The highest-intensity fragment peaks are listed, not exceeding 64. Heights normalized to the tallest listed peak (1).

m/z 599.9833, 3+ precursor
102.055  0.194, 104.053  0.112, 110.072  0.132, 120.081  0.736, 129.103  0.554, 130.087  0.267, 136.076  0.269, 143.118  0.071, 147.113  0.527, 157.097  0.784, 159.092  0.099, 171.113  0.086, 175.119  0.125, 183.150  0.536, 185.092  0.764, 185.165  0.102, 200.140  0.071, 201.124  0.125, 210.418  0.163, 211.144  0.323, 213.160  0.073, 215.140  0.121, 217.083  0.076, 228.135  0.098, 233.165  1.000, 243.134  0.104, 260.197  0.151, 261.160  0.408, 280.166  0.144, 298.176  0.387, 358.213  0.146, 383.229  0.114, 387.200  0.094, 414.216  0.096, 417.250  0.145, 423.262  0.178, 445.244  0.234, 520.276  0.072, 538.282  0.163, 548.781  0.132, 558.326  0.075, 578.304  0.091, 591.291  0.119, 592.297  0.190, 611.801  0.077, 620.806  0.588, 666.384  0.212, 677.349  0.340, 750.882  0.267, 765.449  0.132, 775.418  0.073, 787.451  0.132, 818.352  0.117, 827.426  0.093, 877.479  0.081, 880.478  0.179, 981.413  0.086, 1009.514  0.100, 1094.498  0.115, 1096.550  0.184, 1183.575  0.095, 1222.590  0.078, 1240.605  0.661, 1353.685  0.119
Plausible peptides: {"SPIFIGSSEDVKDYLK": 0.99}
Modified residues: none
Theoretical neutral mass: 1796.9196 Da
Mass error: +4.7 ppm
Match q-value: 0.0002
Order not shown by the fragments: S1-P2
Matched peaks:
ion	m/z
y1+	147.113
y2+	260.197
y3+	423.262
y4+	538.282
y5+	666.384
y6+	765.449
y6++	383.229
y7+	880.478
y8+	1009.514
y9+	1096.550
y9++	548.781
y10+	1183.575
y10++	592.297
y11+	1240.605
y11++	620.806
y12+	1353.685
y12++	677.349
y13++	750.882
b2+	185.092
b3+	298.176
b4+	445.244
b5+	558.326
y1-H2O+	129.103
y1-NH3+	130.087
y4-H2O+	520.276
y11-H2O+	1222.590
y11-H2O++	611.801
b3-H2O+	280.166
a2+	157.097
a4+	417.250
int IG-CO	143.118
int IG	171.113
int PI-CO	183.150
int PI	211.144
int SE	217.083
int IF-CO	233.165
int IF	261.160
int PIF	358.213
E immonium	102.055
F immonium	120.081
Y immonium	136.076

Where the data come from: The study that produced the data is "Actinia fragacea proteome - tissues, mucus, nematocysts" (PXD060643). The origin of the sample is Actinia fragacea. Conditions of this sample: extract: SDT buffer protein extract, trypsin digest. The protease used was trypsin. The fragmentation method was HCD, and the measurements were made on Q Exactive HF.